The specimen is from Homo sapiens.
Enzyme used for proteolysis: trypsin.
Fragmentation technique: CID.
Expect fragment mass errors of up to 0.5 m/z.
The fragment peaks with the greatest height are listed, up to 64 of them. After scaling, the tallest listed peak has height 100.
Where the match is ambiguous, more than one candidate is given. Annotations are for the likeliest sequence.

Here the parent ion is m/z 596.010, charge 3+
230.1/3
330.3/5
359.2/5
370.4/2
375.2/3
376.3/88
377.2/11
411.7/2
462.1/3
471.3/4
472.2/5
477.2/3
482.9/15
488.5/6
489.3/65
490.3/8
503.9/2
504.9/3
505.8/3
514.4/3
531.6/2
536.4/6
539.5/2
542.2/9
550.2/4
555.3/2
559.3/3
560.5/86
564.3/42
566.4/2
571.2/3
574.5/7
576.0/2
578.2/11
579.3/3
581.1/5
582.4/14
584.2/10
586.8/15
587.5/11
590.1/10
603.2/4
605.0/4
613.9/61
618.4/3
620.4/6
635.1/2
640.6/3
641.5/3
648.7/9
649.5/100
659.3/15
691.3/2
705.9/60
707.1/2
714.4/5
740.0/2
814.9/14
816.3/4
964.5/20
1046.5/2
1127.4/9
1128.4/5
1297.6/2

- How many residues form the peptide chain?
  11 residues in total.

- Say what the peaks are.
  b9++ (649.5), y1 (376.3), y3 (560.5), y2 (489.3), b8++ (613.9), b10++ (705.9), b7++ (564.3), b6 (964.5), y4 (659.3), b6++ (482.9), y1 M+1 (377.2), y8++ (584.2), prec-H2O+++ (590.1), b7 (1127.4), y2 M+1 (490.3), b3 (620.4), b7 M+1 (1128.4), y4++ (330.3), y1-NH3 (359.2), y2-H2O (471.3), y4-H2O (641.5), y5++ (411.7), b9 (1297.6)

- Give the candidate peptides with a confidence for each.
  [TMT6plex]-NLYTNEYVAIK[TMT6plex], probability 99%